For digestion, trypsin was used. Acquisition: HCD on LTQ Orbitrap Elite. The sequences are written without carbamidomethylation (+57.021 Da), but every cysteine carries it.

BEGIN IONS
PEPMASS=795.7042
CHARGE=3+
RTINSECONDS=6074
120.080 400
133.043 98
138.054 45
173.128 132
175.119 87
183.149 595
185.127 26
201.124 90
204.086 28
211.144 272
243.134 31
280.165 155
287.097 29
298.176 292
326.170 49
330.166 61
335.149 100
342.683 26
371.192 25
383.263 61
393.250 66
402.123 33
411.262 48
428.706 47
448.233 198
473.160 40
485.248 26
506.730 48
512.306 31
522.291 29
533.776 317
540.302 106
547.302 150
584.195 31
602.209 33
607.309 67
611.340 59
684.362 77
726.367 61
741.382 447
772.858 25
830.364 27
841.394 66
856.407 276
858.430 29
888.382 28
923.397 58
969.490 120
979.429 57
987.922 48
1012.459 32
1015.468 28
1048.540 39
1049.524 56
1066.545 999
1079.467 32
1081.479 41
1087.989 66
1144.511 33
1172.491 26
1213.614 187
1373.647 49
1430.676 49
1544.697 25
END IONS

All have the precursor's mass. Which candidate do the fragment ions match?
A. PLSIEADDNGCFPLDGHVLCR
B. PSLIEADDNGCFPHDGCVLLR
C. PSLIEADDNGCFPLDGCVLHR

Answer: A (PLSIEADDNGCFPLDGHVLCR).

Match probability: 99%
Annotation:
m/z 120.080: immonium F
m/z 133.043: immonium C(cam)
m/z 173.128: internal-LS-CO
m/z 175.119: y1
m/z 183.149: a2
m/z 201.124: internal-LS
m/z 211.144: b2
m/z 243.134: internal-IE
m/z 280.165: b3-H2O
m/z 287.097: internal-DNG
m/z 298.176: b3
m/z 326.170: internal-PLD
m/z 330.166: internal-SIE
m/z 335.149: y2
m/z 342.683: y5^2
m/z 371.192: y6^2
m/z 383.263: a4
m/z 393.250: b4-H2O
m/z 402.123: internal-DDNG
m/z 411.262: b4
m/z 428.706: y7^2
m/z 448.233: y3
m/z 485.248: y8^2
m/z 512.306: a5
m/z 522.291: b5-H2O
m/z 533.776: y9^2
m/z 540.302: b5
m/z 547.302: y4
m/z 607.309: y10^2
m/z 611.340: b6
m/z 684.362: y5
m/z 726.367: b7
m/z 741.382: y6
m/z 772.858: y13^2
m/z 830.364: y14^2
m/z 841.394: b8
m/z 856.407: y7
m/z 923.397: y16^2
m/z 969.490: y8
m/z 987.922: y17^2
m/z 1012.459: b10
m/z 1048.540: y9-H2O
m/z 1049.524: y9-NH3
m/z 1066.545: y9
m/z 1079.467: y19-NH3^2
m/z 1087.989: y19^2
m/z 1144.511: y20^2
m/z 1172.491: b11
m/z 1213.614: y10
m/z 1373.647: y11
m/z 1430.676: y12
m/z 1544.697: y13